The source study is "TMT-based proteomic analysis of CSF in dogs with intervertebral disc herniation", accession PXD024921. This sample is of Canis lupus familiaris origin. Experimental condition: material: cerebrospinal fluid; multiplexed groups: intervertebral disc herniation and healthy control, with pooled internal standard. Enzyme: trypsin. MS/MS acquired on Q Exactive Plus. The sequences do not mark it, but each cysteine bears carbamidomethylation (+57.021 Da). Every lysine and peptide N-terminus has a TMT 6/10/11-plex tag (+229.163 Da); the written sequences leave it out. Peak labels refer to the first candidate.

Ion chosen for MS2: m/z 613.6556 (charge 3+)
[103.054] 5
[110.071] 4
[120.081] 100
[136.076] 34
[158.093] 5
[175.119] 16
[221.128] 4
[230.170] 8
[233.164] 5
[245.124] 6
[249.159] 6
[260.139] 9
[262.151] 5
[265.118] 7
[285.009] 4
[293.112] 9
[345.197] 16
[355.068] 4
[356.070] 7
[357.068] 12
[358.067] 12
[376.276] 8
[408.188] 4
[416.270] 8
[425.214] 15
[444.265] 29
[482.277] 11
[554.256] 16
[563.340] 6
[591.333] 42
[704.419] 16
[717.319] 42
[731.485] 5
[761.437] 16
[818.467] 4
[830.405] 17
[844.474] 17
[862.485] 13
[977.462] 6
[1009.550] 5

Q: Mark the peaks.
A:
175.119 → y1
262.151 → y2
425.214 → y3
554.256 → y4
717.319 → y5
830.405 → y6
345.197 → b1
444.265 → b2
591.333 → b3
704.419 → b4
761.437 → b5
862.485 → b6
1009.550 → b7
158.093 → y1-NH3
245.124 → y2-NH3
408.188 → y3-NH3
844.474 → b6-H2O
416.270 → a2
563.340 → a3
265.118 → int(YE-CO)
293.112 → int(YE)
120.081 → immonium F
136.076 → immonium Y
230.170 → whole tag

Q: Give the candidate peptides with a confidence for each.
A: DVFLGTFLYEYSR, 99%

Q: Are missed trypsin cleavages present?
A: Missed sites: 0.